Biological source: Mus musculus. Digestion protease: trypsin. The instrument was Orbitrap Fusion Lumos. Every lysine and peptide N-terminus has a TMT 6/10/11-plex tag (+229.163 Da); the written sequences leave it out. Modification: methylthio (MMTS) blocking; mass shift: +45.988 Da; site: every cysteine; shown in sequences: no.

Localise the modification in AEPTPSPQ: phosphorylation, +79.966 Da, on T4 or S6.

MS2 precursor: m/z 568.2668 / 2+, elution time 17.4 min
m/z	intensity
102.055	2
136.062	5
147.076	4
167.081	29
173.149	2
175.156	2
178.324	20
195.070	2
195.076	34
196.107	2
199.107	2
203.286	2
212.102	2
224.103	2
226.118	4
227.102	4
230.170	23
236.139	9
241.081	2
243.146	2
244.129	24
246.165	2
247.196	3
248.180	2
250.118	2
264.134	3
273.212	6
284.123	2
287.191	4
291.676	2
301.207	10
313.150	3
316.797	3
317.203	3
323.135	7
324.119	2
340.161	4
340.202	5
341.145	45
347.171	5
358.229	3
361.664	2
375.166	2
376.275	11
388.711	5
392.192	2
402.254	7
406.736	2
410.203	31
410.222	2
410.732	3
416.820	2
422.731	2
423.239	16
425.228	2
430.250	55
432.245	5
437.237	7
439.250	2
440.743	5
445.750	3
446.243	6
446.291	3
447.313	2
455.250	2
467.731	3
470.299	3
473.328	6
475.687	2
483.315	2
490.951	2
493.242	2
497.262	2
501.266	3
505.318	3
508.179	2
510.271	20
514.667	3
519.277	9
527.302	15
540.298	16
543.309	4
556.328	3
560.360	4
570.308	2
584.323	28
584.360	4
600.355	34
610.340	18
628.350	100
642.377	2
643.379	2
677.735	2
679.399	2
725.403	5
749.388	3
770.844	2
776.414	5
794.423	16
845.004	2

The modification is placed on S6, which gives AEPTPS(+79.97)PQ. The site that agrees with y(4) at 508.179, b(4) at 628.350 and b(5) at 725.403 is S6 and not T4.

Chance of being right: 99%
Matched peaks: [(628.350, "b(4)"), (430.250, "b(2)"), (600.355, "a(4)"), (410.203, "y(4)-H3PO4"), (244.129, "y(2)"), (230.170, "tag ion"), (610.340, "b(4)-H2O"), (794.423, "b(6)-H3PO4"), (527.302, "b(3)"), (301.207, "b(1)"), (519.277, "prec-H3PO4++"), (402.254, "a(2)"), (273.212, "a(1)"), (725.403, "b(5)"), (227.102, "y(2)-NH3"), (147.076, "y(1)"), (226.118, "y(2)-H2O"), (313.150, "y(3)-H3PO4"), (508.179, "y(4)"), (102.055, "imm E")]